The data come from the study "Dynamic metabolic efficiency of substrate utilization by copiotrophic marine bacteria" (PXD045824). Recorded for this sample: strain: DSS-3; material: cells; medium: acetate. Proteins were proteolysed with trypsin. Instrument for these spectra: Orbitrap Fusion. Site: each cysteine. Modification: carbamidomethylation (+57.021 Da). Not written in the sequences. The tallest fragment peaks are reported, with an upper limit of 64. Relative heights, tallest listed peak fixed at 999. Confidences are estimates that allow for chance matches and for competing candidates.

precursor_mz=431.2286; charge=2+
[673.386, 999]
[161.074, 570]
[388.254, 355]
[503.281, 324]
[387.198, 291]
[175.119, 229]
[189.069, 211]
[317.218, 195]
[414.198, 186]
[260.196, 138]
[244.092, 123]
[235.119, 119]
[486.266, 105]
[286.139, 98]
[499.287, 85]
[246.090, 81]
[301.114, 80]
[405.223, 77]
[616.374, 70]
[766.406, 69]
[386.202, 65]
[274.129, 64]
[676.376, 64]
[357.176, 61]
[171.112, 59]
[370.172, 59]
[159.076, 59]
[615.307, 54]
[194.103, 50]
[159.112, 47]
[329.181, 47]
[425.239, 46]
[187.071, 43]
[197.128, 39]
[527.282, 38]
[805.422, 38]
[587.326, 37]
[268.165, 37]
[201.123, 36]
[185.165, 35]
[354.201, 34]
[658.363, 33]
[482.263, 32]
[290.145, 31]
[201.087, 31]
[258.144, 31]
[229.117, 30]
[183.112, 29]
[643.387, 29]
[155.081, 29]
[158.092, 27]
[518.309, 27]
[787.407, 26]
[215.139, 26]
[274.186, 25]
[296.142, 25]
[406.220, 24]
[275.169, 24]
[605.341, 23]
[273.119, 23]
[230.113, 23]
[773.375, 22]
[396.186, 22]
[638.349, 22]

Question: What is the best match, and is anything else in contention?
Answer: GMGIDAGLK
Assignment confidence: very high

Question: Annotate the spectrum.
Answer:
673.39: y7
161.07: a2
388.25: y4
503.28: y5
189.07: b2
317.22: y3
260.20: y2
244.09: int DAG
286.14: int GID
246.09: b3
357.18: int GIDA
171.11: int GI
159.08: int DA-CO
187.07: int DA
201.12: int ID-CO
229.12: int ID
787.41: y8-NH3
Probable second peptide in the scan: HPGLISAEVPDR (3+), giving y1 175.12, b2 235.12, y2 290.15, y3 387.20, b4 405.22, y4 486.27, b5 518.31, b6 605.34, y5 615.31, b7 676.38, y7 773.38, b8 805.42